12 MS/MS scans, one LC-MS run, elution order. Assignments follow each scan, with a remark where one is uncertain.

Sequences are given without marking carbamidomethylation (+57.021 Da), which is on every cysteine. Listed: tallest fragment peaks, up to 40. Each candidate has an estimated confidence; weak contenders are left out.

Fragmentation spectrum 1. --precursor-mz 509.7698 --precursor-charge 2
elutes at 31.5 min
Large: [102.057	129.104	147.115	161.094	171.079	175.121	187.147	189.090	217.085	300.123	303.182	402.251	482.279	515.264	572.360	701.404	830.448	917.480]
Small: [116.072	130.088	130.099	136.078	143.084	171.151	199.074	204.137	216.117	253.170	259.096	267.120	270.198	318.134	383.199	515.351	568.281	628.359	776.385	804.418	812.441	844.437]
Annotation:
- 572.36: y6
- 701.40: y7
- 830.45: y8
- 189.09: b2
- 303.18: y3
- 161.09: a2
- 402.25: y4
- 102.06: imm(E)
- 300.12: b3-H2O
- 171.08: b2-H2O
- 917.48: y9
- 175.12: y1
- 217.09: SE internal
- 812.44: y8-H2O
- 199.07: SE-H2O internal
- 259.10: EE internal
- 318.13: b3
Ranked matches:
1. TSEEGLVGAR (99%)
Mods: none
Cleavages seen: 7 of 9
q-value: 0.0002
Species: Carnobacterium divergens

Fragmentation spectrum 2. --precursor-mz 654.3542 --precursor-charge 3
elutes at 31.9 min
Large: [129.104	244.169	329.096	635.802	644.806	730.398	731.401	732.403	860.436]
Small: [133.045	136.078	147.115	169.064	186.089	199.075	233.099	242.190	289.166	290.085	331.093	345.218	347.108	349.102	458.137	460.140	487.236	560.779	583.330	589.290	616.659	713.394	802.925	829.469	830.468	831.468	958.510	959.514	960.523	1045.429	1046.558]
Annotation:
- 860.44: y15(2+)
- 802.93: y14(2+)
- 289.17: y2
- 242.19: b2
- 136.08: imm(Y)
Ranked matches:
1. LKDGTVRPNYVQVSDNR (60%)

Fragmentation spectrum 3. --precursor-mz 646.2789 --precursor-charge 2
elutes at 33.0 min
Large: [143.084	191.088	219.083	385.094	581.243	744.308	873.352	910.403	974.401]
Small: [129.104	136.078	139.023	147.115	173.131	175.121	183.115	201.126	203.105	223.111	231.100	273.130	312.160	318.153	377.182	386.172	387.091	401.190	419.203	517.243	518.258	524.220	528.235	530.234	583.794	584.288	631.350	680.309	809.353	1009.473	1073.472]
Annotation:
- 219.08: b2
- 191.09: a2
- 974.40: y8
- 744.31: y6
- 910.40: y8-CH4SO
- 581.24: y5
- 873.35: y7
- 1073.47: y9
- 680.31: y6-CH4SO
- 318.15: b3
- 175.12: y1
- 1009.47: y9-CH4SO
- 201.13: VT internal
- 809.35: y7-CH4SO
- 517.24: y5-CH4SO
- 231.10: TE internal
- 401.19: b4-H2O
- 419.20: b4
- 173.13: VT-CO internal
- 377.18: y3
- 183.12: VT-H2O internal
- 530.23: b5-H2O
- 528.24: y9-H2O(2+)
- 203.11: TE-CO internal
- 136.08: imm(Y)
- 524.22: y4
Ranked matches:
1. SMVTEYGM[Oxidation]SDR (99%)
Mods: oxidation on M8
Cleavages seen: 8 of 10
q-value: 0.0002
Species: Carnobacterium divergens

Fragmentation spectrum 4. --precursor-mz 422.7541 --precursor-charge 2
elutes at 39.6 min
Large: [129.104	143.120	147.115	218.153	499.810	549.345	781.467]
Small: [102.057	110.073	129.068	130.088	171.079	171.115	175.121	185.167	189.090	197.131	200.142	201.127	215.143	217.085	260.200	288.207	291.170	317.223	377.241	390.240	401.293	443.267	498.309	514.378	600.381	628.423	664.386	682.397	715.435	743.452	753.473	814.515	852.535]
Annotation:
- 628.42: y5
- 401.29: y3
- 217.09: b2
- 743.45: y6
- 288.21: y2
- 175.12: y1
- 514.38: y4
- 189.09: a2
Ranked matches:
1. TDNLILR (90%)
Mods: none
Cleavages seen: 6 of 6
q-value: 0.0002
Species: Carnobacterium divergens

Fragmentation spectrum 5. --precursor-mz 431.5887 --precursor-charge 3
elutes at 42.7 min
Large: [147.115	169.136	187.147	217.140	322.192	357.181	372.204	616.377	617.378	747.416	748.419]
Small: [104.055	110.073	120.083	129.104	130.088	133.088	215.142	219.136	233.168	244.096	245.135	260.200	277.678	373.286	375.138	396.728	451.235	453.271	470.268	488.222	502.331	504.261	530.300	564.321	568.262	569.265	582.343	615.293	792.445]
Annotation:
- 792.45: b8
- 453.27: b9(2+)
- 396.73: b8(2+)
- 110.07: imm(H)
Ranked matches:
1. AKAHLEAAIANLA (60%)

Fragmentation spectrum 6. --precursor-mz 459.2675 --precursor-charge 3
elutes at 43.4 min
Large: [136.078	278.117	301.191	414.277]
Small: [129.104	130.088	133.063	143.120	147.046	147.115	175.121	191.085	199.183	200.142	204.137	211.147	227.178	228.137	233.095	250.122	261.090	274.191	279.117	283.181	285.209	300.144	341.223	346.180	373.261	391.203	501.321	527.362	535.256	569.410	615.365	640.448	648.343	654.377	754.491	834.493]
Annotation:
- 136.08: imm(Y)
- 278.12: b2
- 261.09: b2-NH3
- 250.12: a2
- 274.19: y2
- 341.22: ILN internal
- 175.12: y1
- 373.26: y3
- 615.37: y5
- 501.32: y4
- 535.26: b4
- 648.34: b5
Ranked matches:
1. NYKEILNQVVR (98%)
Mods: none
Cleavages seen: 8 of 10
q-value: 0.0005
Species: Carnobacterium divergens
Looks chimeric with: YNIIIPGK, 2+, precursor 459.28. Ions: y1 147.12, y2 204.14, y3 301.19, b3 391.20, y4 414.28, y5 527.36, y6 640.45, y7 754.49

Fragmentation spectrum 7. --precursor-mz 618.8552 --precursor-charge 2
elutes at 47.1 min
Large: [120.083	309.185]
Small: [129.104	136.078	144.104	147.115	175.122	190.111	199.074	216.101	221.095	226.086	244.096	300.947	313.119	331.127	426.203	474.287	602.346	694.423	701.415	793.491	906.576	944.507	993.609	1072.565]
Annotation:
- 244.10: b2
- 136.08: imm(Y)
- 793.49: y7
- 313.12: b3-H2O
- 216.10: a2
- 993.61: y9
- 694.42: y6
- 226.09: b2-H2O
- 906.58: y8
- 129.10: y1-H2O
- 147.12: y1
- 426.20: b4-H2O
- 331.13: b3
Ranked matches:
1. NESIVYTAIVK (99%)
Mods: none
Cleavages seen: 5 of 10
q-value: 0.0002
Species: Carnobacterium divergens
Looks chimeric with: YGADQVQLWR, 2+, precursor 618.32. Ions: y1 175.12, b2 221.10, y3 474.29, y4 602.35, y5 701.42, y7 944.51, y9 1072.57

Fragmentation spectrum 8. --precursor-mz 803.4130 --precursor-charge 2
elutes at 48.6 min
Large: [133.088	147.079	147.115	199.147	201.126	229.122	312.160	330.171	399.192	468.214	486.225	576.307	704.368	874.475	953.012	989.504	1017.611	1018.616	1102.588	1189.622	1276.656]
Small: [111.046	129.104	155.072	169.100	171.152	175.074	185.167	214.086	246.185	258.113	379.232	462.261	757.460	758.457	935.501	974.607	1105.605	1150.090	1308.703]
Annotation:
- 989.50: y9
- 201.13: a2
- 229.12: b2
- 874.48: y8
- 330.17: b3
- 1276.66: y12
- 1102.59: y10
- 1189.62: y11
- 147.12: y1
- 486.23: b5-H2O
- 704.37: y6
- 399.19: b4-H2O
- 576.31: y5
- 147.08: SS-CO internal
- 312.16: b3-H2O
- 175.07: SS internal
- 246.19: y2
- 129.10: y1-H2O
- 462.26: y4
Ranked matches:
1. DLTSSIDGLQNSEVK (99%)
Mods: none
Cleavages seen: 11 of 14
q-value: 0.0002

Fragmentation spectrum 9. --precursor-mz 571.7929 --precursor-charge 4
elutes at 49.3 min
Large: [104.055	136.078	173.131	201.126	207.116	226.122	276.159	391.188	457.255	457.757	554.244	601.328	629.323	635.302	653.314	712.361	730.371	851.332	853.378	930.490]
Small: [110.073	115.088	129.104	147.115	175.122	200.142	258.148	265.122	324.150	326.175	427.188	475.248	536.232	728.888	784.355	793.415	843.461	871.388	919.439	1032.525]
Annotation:
- 136.08: imm(Y)
- 207.12: a2
- 104.06: imm(M)
- 629.32: y10(2+)
- 919.44: y7
- 1032.53: y8
- 475.25: y3
- 110.07: imm(H)
- 175.12: y1
Ranked matches:
1. AYNMIHSPIPQIDESIYHR (90%)
Mods: none
Cleavages seen: 5 of 18
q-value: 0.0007
Looks chimeric with: HWETVMSIEPIDEK, 3+, precursor 571.95. Ions: y1 147.12, y2 276.16, b2 324.15, y3 391.19, b4 554.24, y5 601.33, b5 653.31, y6 730.37, b6 784.36, y7 843.46, b7 871.39, y8 930.49

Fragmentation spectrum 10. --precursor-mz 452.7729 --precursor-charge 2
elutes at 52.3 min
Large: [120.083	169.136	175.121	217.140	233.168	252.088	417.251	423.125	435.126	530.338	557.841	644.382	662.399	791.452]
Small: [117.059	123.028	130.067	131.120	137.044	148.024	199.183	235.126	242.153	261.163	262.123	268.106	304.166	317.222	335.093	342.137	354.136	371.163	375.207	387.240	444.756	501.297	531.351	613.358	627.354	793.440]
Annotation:
- 644.38: y5
- 120.08: imm(F)
- 233.17: a2
- 791.45: y6
- 417.25: y3
- 530.34: y4
- 175.12: y1
- 261.16: b2
- 375.21: b3
- 627.35: y5-NH3
- 304.17: y2
- 262.12: FN internal
Ranked matches:
1. LFNILER (99%)
Mods: none
Cleavages seen: 6 of 6
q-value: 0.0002

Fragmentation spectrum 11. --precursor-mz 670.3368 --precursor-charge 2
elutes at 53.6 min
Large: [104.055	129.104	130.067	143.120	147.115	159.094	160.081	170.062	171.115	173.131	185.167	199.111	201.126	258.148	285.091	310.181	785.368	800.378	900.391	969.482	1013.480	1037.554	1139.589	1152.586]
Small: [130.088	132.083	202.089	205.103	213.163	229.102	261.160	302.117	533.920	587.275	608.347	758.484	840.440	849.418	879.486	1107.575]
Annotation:
- 159.09: imm(W)
- 147.12: y1
- 310.18: y2
- 1037.55: y9
- 129.10: y1-H2O
- 1152.59: y10
- 879.49: y7
- 130.09: y1-NH3
- 302.12: b2
Ranked matches:
1. WDGTGLNWVYK at M+1 (90%)
Mods: none
Cleavages seen: 5 of 10

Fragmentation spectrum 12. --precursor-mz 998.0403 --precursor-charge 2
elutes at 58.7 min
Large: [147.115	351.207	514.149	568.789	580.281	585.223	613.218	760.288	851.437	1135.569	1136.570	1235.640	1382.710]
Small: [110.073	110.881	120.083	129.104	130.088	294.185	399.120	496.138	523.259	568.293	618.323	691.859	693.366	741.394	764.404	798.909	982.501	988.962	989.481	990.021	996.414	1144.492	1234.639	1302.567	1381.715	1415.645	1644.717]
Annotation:
- 851.44: b16-H2O(2+)
- 147.12: y1
- 120.08: imm(F)
- 982.50: y8
- 130.09: y1-NH3
Ranked matches:
1. QGKDVSVVSLPSFDLFEK (60%)

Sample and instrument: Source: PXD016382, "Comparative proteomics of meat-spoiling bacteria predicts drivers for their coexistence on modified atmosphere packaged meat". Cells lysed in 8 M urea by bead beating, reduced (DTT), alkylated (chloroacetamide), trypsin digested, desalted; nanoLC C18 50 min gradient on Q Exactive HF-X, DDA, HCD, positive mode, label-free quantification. Conditions of this sample: material: bacterial cells; medium: meat simulation medium; time: exponential growth phase. Proteins were cut into peptides with trypsin. The measurements used Q Exactive HF-X as the mass spectrometer and HCD for fragmentation.